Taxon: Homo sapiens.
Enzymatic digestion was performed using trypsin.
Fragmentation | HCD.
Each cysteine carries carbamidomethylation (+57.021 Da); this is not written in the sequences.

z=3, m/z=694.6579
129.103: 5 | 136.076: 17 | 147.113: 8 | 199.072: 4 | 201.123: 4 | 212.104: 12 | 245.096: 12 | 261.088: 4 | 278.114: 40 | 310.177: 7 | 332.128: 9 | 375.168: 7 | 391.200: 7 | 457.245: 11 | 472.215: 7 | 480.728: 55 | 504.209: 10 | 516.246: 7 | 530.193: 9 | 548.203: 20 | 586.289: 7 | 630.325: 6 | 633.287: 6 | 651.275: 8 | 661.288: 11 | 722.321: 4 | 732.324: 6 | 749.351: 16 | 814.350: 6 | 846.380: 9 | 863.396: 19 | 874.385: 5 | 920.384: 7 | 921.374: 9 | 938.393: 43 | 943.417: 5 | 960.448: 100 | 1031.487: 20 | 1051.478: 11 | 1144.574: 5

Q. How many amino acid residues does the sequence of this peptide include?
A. It contains 17 residues.

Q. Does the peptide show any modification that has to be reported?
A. Yes. Modification list: oxidation on M5.

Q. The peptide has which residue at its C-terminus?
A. Residue: lysine (K).

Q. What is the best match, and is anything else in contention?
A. YNIPM[+15.9949]SSEIAPNYEFYK
Confidence in the match: 99%

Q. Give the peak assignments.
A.
y1-H2O 129.103
imm(Y) 136.076
y1 147.113
internal PN 212.104
internal PM[+15.9949] 245.096
b2-NH3 261.088
b2 278.114
y2 310.177
internal PM[+15.9949]S 332.128
internal PNY 375.168
b3 391.200
y3 457.245
y7-NH3++ 472.215
y7++ 480.728
internal PNYE 504.209
y8++ 516.246
internal PM[+15.9949]SSE 548.203
y4 586.289
internal PNYEF 651.275
internal PM[+15.9949]SSEI 661.288
b6 722.321
y5-NH3 732.324
y5 749.351
y14++ 846.380
y6 863.396
b8-H2O 920.384
b8-NH3 921.374
b8 938.393
y7-NH3 943.417
y7 960.448
y8 1031.487
b9 1051.478
y9 1144.574

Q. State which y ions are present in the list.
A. y1, y2, y3, y4, y5, y6, y7, y8, y9 and y14.

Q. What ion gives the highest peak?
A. m/z 960.448 = y7; the last 7 residues (PNYEFYK), charge 1+.

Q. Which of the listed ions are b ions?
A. b2, b3, b6, b8 and b9.